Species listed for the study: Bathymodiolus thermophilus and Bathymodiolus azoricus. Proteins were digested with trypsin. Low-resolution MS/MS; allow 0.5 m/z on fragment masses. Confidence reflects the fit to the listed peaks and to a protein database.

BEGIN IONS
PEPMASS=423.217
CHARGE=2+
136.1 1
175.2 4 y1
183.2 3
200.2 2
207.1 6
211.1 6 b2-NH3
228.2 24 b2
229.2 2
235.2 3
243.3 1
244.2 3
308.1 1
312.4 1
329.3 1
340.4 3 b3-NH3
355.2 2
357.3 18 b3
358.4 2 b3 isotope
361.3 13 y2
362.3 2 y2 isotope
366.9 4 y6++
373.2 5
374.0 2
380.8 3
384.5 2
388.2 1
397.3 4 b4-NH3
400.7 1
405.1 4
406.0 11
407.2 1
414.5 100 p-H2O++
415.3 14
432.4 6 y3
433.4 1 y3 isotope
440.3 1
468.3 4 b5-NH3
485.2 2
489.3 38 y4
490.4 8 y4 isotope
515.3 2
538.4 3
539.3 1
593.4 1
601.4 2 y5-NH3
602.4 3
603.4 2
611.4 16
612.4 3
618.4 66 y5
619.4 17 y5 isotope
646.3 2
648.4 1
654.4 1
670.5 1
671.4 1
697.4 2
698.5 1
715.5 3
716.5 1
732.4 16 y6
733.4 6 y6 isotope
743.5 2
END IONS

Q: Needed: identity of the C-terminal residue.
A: R = arginine.

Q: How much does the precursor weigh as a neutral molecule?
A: Taking the proton mass 1.00728 off the m/z and then multiplying by 2 gives 844.419 Da.

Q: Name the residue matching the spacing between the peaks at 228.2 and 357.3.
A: That is a gap of 129.1, so it matches glutamate (E) (residue mass 129.0).

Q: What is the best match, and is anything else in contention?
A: INEGAWR 99%

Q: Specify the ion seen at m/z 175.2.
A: At m/z 175.2 the ion is y1, which denotes the last residue (R), charge 1+.

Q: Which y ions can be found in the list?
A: y1, y2, y3, y4, y5 and y6.

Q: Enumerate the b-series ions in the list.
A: b2 and b3.